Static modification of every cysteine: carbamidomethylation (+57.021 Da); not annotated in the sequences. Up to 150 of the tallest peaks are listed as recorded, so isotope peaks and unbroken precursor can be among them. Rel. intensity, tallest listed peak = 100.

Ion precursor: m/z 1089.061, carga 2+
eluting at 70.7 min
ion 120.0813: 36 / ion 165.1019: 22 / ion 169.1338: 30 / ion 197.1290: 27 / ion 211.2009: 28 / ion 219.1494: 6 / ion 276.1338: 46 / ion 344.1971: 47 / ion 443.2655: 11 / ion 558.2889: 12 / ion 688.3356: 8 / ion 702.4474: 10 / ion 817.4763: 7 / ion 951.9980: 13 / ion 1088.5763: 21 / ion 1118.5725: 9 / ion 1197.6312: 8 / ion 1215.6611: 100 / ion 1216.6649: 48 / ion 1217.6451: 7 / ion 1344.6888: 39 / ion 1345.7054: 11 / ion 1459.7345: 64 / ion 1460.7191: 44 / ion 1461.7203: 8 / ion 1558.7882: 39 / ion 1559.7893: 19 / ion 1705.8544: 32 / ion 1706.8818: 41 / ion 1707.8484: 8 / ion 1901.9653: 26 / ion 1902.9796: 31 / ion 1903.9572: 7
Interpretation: FQPVFVDEPTAEDTISILR
Chance of being right: 0.90
Mods: none | Elemental formula: C99H153N23O32 | Calculated mass: 2176.1052 Da | Explained intensity: 73% | Bond coverage: 8 of 18 | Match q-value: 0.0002 | Species: Brucella abortus | Observed mass: 2176.107 Da | Order not fixed by the main ion series: F1-Q2, P3-V4, P9-E12, T14-R19
Matched peaks: 120.0813 Imm-F, 169.1338 PV-CO internal, 197.1290 PV internal, 276.1338 b2, 344.1971 PVF internal, 443.2655 PVFV internal, 558.2889 PVFVD internal, 702.4474 y6, 817.4763 y7, 1197.6312 y11-H2O, 1215.6611 y11, 1216.6649 y11 13C, 1344.6888 y12, 1459.7345 y13, 1558.7882 y14, 1559.7893 y14 13C, 1705.8544 y15, 1901.9653 y17, 1902.9796 y17 13C

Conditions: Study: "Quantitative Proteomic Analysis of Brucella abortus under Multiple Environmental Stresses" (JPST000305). Biological source: Brucella abortus. Proteolysis was carried out with trypsin. Acquired on Q Exactive.